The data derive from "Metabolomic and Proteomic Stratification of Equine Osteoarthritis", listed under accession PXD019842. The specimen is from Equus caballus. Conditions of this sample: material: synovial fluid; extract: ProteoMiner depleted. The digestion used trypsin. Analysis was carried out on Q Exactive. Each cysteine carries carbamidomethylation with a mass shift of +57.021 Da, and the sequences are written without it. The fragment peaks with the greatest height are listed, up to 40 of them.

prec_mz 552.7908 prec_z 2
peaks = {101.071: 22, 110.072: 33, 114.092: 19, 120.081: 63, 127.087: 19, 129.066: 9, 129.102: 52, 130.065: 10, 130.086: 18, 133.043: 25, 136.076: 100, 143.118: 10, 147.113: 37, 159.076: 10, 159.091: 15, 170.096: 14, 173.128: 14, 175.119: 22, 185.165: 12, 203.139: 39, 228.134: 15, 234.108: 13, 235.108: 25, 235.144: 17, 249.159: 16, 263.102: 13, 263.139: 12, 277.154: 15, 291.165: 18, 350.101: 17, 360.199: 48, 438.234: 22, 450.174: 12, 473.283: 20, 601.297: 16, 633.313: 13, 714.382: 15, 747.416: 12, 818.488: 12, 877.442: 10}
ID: GAVYIYFGSK 0.99
PTMs: none | Formula: C54H77N11O14 | Precursor error: +1.7 ppm | Intensity explained: 45% | Bonds covered: 7 of 9 | Residues whose order the peaks leave open: G1-A2, G8-S9
Annotated peaks: 101.071: a2; 120.081: F immonium; 129.066: b2; 129.102: y1-H2O; 130.086: y1-NH3; 136.076: Y immonium; 147.113: y1; 228.134: b3; 291.165: y3; 438.234: y4; 601.297: y5; 714.382: y6; 877.442: y7
Probable co-eluting peptide: DSM[+15.9949]IWDCTCIGAGR, charge 3, m/z 553.23; its peaks: 175.119: y1; 350.101: b3; 360.199: y4; 473.283: y5; 633.313: y6